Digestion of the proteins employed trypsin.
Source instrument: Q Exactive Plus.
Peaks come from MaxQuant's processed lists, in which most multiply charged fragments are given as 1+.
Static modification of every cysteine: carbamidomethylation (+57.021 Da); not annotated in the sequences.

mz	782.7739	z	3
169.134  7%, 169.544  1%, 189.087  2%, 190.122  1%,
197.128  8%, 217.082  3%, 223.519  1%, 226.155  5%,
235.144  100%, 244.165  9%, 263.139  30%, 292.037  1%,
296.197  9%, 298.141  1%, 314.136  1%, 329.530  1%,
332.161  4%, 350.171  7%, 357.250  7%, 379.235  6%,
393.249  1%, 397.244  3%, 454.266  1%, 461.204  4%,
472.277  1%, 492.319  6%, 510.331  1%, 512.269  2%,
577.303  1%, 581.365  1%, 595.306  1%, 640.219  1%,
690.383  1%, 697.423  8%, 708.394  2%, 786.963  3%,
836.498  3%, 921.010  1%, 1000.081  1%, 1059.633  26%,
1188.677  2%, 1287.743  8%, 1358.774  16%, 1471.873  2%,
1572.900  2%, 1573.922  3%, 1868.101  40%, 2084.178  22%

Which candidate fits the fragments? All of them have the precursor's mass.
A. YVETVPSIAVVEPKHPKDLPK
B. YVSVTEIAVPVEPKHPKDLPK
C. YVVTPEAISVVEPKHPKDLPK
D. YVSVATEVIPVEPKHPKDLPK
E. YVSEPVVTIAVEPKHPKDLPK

The peptide is YVSEPVVTIAVEPKHPKDLPK (E).

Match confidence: 99%
Peak labels:
m/z 169.134: int PV-CO
m/z 189.087: int SE-CO
m/z 197.128: int PV
m/z 217.082: int SE
m/z 226.155: y2-H2O
m/z 235.144: a2
m/z 244.165: y2
m/z 263.139: b2
m/z 296.197: int PVV
m/z 314.136: int SEP
m/z 332.161: b3-H2O
m/z 350.171: b3
m/z 357.250: y3
m/z 397.244: int PVVT
m/z 454.266: y4-H2O
m/z 461.204: b4-H2O
m/z 472.277: y4
m/z 510.331: int PVVTI
m/z 581.365: int PVVTIA
m/z 697.423: y6
m/z 786.963: y14^2
m/z 836.498: y15^2
m/z 1059.633: y9
m/z 1188.677: y10
m/z 1287.743: y11
m/z 1358.774: y12
m/z 1471.873: y13
m/z 1572.900: y14
m/z 1868.101: y17
m/z 2084.178: y19